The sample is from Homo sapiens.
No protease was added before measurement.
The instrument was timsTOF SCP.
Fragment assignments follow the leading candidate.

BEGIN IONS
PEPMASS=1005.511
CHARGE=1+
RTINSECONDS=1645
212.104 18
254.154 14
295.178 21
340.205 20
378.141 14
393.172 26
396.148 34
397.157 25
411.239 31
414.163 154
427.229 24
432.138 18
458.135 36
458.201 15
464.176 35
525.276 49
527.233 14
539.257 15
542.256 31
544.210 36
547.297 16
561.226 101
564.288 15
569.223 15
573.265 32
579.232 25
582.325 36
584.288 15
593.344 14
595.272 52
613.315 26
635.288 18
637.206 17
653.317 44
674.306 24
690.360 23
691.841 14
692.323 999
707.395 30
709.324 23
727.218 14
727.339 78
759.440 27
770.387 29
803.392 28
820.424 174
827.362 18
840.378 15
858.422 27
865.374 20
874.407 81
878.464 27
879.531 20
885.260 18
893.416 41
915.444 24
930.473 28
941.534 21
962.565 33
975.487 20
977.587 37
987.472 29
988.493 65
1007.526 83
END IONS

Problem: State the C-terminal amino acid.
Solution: Leucine or isoleucine, L/I.

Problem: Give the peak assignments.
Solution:
595.272,y_6+
692.323,y_7+ +P
820.424,y_8+ +K
411.239,b_4+
525.276,b_6+ +GG
727.339,b_8+ +SD
874.407,b_9+ +F
674.306,y_7-H2O+
803.392,y_8-NH3+
930.473,y_9-H2O+
709.324,b_8-H2O+
987.472,parent-H2O+
988.493,parent-NH3+
212.104,int. PGG
414.163,int. PGGSD
561.226,int. PGGSDF

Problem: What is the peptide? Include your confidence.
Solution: {"GQKPGGSDFL": 0.99}

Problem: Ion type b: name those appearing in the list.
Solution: b4, b6, b8 and b9.

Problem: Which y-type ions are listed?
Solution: y6, y7 and y8.